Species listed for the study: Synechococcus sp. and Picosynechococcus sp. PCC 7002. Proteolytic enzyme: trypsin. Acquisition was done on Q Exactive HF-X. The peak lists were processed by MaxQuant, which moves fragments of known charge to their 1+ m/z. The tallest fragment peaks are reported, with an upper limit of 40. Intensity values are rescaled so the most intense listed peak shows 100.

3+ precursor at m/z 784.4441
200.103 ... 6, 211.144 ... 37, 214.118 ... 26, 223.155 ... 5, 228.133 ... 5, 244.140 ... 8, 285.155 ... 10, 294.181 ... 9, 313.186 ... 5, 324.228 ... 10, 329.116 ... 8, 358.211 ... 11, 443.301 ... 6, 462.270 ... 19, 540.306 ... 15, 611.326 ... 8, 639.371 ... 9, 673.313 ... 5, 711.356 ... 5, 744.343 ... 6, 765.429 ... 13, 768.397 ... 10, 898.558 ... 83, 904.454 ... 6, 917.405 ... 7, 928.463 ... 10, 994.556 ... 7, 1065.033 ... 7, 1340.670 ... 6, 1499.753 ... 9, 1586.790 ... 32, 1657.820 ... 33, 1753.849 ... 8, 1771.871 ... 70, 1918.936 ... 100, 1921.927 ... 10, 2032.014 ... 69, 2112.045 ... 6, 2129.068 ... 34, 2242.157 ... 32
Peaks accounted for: 898.558 is y8+, 214.118 is b2+, 285.155 is b3+, 1340.670 is b13+
Call: NVAQLAATKDEQAIPTLVEVLK, 60%; something unlisted, 40%
Precursor neutral mass: 2350.310 Da